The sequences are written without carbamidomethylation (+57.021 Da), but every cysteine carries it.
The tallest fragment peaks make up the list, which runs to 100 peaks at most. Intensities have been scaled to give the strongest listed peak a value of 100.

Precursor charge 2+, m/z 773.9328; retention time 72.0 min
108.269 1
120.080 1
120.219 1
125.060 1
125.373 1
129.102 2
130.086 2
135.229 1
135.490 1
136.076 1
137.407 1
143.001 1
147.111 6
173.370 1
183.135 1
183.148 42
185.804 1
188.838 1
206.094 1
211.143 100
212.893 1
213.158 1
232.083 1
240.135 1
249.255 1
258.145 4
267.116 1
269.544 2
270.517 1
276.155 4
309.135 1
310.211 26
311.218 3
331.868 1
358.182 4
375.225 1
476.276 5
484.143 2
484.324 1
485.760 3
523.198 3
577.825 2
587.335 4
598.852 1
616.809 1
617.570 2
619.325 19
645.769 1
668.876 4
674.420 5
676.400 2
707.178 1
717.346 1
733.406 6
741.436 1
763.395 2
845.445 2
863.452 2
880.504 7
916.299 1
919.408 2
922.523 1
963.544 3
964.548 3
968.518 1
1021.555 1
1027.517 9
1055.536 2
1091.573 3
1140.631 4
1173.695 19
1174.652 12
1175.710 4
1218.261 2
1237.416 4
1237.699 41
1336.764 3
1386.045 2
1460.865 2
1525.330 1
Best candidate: PLVPLM[+15.9949]FGSLTVEK - secure
Mods: oxidation on M6 | Error: +2.2 ppm | Share of listed intensity explained: 57% | Source protein: Acyl-protein thioesterase 1 (LYPLA1, O75608) | Observed mass: 1545.851 Da | Residues whose order the peaks leave open: P1-L2, P4-L5, M6-F7, S9-L10
Explained peaks: 120.080 immonium F, 129.102 y1-H2O, 130.086 y1-NH3, 147.111 y1, 183.148 a2, 211.143 b2, 213.158 int LV, 258.145 y2-H2O, 276.155 y2, 310.211 b3, 358.182 int PLM[+15.9949], 375.225 y3, 476.276 y4, 619.325 y11^2, 668.876 y12^2, 676.400 y6, 733.406 y7, 863.452 y8-NH3, 1027.517 y9

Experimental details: The specimen is from Homo sapiens. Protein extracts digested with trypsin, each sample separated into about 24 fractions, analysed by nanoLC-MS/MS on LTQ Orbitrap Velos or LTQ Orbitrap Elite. The spectra were recorded with HCD fragmentation.